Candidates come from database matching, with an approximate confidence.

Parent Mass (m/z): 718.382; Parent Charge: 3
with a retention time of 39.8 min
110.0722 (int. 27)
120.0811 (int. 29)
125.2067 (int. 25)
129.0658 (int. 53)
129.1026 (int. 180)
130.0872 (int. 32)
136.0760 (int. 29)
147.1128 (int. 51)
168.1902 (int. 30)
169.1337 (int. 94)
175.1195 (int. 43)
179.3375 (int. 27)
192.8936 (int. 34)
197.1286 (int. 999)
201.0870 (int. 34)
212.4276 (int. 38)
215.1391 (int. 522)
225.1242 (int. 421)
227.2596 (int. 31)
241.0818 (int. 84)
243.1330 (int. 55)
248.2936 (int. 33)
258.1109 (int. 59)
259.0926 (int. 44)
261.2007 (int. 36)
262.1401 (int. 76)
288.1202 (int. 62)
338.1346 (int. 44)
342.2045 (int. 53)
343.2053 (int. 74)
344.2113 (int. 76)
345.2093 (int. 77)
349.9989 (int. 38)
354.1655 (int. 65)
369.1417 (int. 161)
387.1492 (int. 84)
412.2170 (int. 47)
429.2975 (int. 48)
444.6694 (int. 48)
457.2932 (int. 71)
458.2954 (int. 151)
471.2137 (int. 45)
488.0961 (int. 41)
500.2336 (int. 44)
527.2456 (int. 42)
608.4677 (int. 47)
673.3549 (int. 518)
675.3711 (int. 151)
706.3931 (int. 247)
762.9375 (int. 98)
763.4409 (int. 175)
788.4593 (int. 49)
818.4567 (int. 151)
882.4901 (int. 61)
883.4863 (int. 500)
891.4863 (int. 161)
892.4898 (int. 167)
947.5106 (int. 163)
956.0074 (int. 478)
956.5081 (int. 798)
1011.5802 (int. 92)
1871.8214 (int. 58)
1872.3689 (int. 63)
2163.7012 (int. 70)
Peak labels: 147.1128 (y1) | 262.1401 (y2) | 673.3549 (y6) | 883.4863 (y8) | 1011.5802 (y9) | 706.3931 (y13 2+) | 762.9375 (y14 2+) | 891.4863 (y16 2+) | 956.0074 (y17 2+) | 675.3711 (y18 3+) | 243.1330 (b2) | 129.1026 (y1-H2O) | 130.0872 (y1-NH3) | 818.4567 (y15-NH3 2+) | 882.4901 (y16-H2O 2+) | 225.1242 (b2-H2O) | 354.1655 (b3-H2O) | 215.1391 (a2) | 241.0818 (EE-H2O internal) | 258.1109 (EQ internal) | 259.0926 (EE internal) | 288.1202 (GTE internal) | 369.1417 (EEQ-H2O internal) | 387.1492 (EEQ internal) | 412.2170 (IPSN internal) | 500.2336 (IEEQ internal) | 527.2456 (PSNID internal) | 763.4409 (y14 2+ M+1) | 956.5081 (y17 2+ M+1)
Likeliest peptide: (+42.01)-SIEEQLGTEIKPIPSNIDK
Conf.: 98%
Could also be: nothing close
Modifications: acetylation on the N-terminus
Calculated monoisotopic mass: 2152.1263 Da
Share of listed intensity explained: 65%
Species: Homo sapiens
Precursor neutral mass: 2152.124 Da
Stretches of unproven order: E4-Q5, G7-I10, P12-I13, P14-I17

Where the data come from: Species of origin: Homo sapiens. Proteins were subjected to digestion with trypsin. Tandem mass spectra were obtained by HCD.